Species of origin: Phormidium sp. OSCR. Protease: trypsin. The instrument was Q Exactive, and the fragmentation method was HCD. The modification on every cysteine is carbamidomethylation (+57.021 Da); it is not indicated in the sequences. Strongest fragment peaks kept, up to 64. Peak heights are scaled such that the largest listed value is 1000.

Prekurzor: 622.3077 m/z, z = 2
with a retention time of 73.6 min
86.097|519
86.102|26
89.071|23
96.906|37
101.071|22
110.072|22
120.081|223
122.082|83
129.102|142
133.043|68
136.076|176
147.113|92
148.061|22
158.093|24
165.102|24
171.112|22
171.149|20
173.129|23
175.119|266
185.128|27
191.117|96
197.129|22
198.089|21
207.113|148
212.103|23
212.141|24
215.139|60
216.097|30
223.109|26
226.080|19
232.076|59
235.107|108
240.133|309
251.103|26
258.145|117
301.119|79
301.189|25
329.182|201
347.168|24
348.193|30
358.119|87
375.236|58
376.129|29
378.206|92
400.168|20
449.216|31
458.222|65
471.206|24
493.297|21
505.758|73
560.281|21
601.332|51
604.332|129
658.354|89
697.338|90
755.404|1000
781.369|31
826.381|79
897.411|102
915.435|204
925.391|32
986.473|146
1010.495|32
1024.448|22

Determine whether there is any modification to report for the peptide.
The answer is no.

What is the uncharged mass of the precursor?
The neutral mass is 1242.601 Da, from (m/z − 1.00728) × 2.

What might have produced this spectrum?
GSIACPGPETVR (99%)

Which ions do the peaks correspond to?
mz,ion
86.097,Imm-L/I
133.043,Imm-C(cam)
158.093,y1-NH3
175.119,y1
185.128,internal-IA
232.076,internal-AC
240.133,b3-H2O
258.145,b3
301.189,a4
329.182,b4
375.236,y3
378.206,y7^2
449.216,y8-H2O^2
458.222,y8^2
471.206,b5-H2O
601.332,y5
658.354,y6
755.404,y7
915.435,y8
986.473,y9

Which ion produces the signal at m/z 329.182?
At m/z 329.182: b4, corresponding to the first 4 residues (GSIA), charge 1+.

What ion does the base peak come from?
You are looking at y7 at m/z 755.404, which corresponds to the last 7 residues (PGPETVR), charge 1+.

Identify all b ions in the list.
b3 and b4.